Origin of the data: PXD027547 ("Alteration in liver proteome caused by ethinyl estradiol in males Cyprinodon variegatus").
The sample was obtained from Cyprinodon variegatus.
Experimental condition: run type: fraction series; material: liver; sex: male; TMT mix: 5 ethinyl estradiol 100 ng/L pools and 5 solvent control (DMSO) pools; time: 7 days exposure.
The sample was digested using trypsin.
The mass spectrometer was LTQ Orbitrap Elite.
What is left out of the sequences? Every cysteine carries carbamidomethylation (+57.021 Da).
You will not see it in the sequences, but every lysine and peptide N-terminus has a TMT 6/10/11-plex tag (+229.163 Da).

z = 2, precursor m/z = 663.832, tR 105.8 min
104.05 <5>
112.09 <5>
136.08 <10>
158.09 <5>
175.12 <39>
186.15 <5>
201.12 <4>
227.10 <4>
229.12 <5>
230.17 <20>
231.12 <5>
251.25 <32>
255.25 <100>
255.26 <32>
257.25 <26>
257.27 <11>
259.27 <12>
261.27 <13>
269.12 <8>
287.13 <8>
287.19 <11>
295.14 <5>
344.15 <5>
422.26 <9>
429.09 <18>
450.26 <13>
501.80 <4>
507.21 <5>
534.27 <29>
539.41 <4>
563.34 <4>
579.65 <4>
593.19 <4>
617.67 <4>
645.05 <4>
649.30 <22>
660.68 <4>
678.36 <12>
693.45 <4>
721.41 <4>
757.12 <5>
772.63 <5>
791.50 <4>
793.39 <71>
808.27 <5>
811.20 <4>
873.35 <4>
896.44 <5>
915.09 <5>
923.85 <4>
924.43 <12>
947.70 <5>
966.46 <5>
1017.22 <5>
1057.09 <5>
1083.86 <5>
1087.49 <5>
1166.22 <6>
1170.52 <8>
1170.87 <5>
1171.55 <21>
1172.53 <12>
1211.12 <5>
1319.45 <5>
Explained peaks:
m/z 175.12: y1 +R
m/z 534.27: y4 +MVE
m/z 649.30: y5 +D
m/z 287.19: b1 +G
m/z 450.26: b2 +Y
m/z 563.34: b3 +L
m/z 678.36: b4 +D
m/z 793.39: b5 +D
m/z 924.43: b6 +M
m/z 158.09: y1-NH3
m/z 287.13: y2-NH3
m/z 422.26: a2
m/z 896.44: a6
m/z 344.15: internal LDD
m/z 507.21: internal YLDD
m/z 104.05: M immonium
m/z 112.09: R-NH3 immonium
m/z 136.08: Y immonium
m/z 230.17: tag ion
Shortlist:
#1 GYLDDMVER (very strong)
Monoisotopic mass: 1325.6488 Da | Explained intensity: 40% | Backbone bonds with an ion: 7 of 8 | Protein: BAAT/Acyl-CoA thioester hydrolase C-terminal domain-containing protein (A0A3Q2E071) | Taxon: Cyprinodon variegatus | Order taken from the database: V7-E8